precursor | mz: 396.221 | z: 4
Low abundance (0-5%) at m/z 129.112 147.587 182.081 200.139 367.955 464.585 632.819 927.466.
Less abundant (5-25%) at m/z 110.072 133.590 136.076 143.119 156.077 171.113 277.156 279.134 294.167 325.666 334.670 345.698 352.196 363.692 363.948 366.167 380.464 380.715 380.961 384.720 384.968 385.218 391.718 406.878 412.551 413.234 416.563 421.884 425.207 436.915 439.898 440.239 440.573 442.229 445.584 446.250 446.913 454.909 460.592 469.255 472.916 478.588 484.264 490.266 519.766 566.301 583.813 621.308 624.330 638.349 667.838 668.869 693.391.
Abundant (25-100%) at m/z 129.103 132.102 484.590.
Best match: RHMKDQNKKVANL (prob. 0.99)
Modifications: none
Molecular formula: C66H116N24O19S
Protein match: ERC protein 2 (ERC2, O15083)
Location: 756-768
Organism: Homo sapiens
Measured neutral mass: 1580.855 Da
Assigned peaks: {"132.102": "y1+", "294.167": "b2+", "147.587": "b2++", "425.207": "b3+", "277.156": "b4++", "334.670": "b5++", "519.766": "b8++", "583.813": "b9++", "668.869": "b11++", "446.250": "b11+++", "484.264": "b12+++", "325.666": "b5-H2O++", "129.112": "a1+", "391.718": "p-H2O++++", "110.072": "imm H"}

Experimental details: The material is from Homo sapiens. Recorded for this sample: material: prefrontal cortex, sarkosyl-insoluble filament extract; clinical group: FTLD-TDP type C; extract: sarkosyl-insoluble, chymotrypsin digest; fraction: 3. Proteins were subjected to digestion with chymotrypsin. Mass spectrometer: Q Exactive Plus. Fragmentation method: HCD.